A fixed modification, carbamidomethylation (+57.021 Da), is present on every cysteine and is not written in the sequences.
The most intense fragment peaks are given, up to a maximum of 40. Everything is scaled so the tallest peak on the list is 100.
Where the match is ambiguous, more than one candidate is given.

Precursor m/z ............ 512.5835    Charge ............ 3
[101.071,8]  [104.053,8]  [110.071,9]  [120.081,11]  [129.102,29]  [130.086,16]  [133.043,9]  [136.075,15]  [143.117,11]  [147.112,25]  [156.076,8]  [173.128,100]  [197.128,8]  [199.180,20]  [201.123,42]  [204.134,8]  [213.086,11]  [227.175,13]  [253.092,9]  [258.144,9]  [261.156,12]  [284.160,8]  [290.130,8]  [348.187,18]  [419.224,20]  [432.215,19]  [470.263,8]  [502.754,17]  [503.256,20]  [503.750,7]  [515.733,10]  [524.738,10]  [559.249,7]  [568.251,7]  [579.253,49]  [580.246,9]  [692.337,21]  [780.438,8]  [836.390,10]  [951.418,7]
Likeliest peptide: TVTVSPDGSLCASGGK [0.99]
Protein: Small ribosomal subunit protein RACK1 (RACK1, P63244)
Location: 197-212
Observed mass: 1534.729 Da
Stretches of unproven order: T1-V2, T3-V4, G8-S9
Assignments: 173.128 is a2, 579.253 is y6, 201.123 is b2, 129.102 is y1-18, 147.112 is y1, 692.337 is y7, 419.224 is y5, 348.187 is y4, 130.086 is y1-17, 261.156 is y3, 213.086 is int(PD), 836.390 is y9, 515.733 is y11-18(2+), 524.738 is y11(2+), 133.043 is imm(C(cam)), 258.144 is int(GSL), 284.160 is b3-18, 204.134 is y2, 470.263 is b5-18, 290.130 is y6(2+), 568.251 is y12(2+), 559.249 is y12-18(2+), 951.418 is y10

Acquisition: The analysed material came from Homo sapiens. Sample conditions: material: colorectal tissue, microdissected cells (FFPE); clinical group: normal mucosa. Fragmentation by HCD.